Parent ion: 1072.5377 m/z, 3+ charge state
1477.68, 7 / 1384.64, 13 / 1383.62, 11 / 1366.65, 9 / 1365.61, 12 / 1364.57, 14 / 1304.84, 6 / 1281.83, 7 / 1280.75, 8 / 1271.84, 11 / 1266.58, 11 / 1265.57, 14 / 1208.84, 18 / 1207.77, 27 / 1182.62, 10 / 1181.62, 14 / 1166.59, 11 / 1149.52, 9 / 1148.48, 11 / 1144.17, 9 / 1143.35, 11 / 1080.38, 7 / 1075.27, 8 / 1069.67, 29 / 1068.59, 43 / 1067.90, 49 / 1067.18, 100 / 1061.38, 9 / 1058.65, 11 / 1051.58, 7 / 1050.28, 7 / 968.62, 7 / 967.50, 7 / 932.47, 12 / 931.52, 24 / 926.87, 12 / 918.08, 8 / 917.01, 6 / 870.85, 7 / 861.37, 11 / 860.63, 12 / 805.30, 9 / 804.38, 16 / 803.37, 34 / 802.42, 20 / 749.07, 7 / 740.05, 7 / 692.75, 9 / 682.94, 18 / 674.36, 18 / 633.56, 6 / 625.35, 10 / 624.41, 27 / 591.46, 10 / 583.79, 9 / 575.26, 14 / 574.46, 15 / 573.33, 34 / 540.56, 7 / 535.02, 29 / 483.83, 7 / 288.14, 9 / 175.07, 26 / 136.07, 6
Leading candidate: RMPCAEDYLSVVLNQLCVLHEKTPVSDR
Chance of being right: 99%
Mods: none
Theoretical neutral mass: 3214.5937 Da
Precursor error: -0.8 ppm
Intensity explained: 60%
Backbone bonds with an ion: 17 of 27
Organism: Homo sapiens
Residues the ladder does not order: R1-M2, P3-D7, L9-S10, N14-Q15, P24-D27
Identified fragments: immonium Y 136.07, y1 175.07, b2 288.14, b8^2 483.83, y9^2 535.02, y5 573.33, y5+i 574.46, b10^2 583.79, y10^2 591.46, b11^2 633.56, y6 674.36, b12^2 682.94, y13^2 749.07, y7 802.42, b7 803.37, b7+i 804.38, b15^2 860.63, b16^2 917.01, y16^2 926.87, y8 931.52, y8+i 932.47, b17^2 968.62, b9-18 1061.38, y9 1068.59, y9+i 1069.67, b20^2 1143.35, b10-18 1148.48, b10 1166.59, y10 1181.62, y10+i 1182.62, b21^2 1207.77, b11 1265.57, b11+i 1266.58, b22^2 1271.84, y11 1280.75, y11+i 1281.83, b12 or y24^2 1364.57, y12 1383.62, b13 1477.68

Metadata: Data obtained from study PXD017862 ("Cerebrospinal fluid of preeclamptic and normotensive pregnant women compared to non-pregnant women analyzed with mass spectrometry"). This sample is of Homo sapiens origin. The protease here was trypsin. Data were collected with HCD fragmentation on Orbitrap Fusion Lumos. Fragment masses are of low resolution, good to about 0.5 m/z.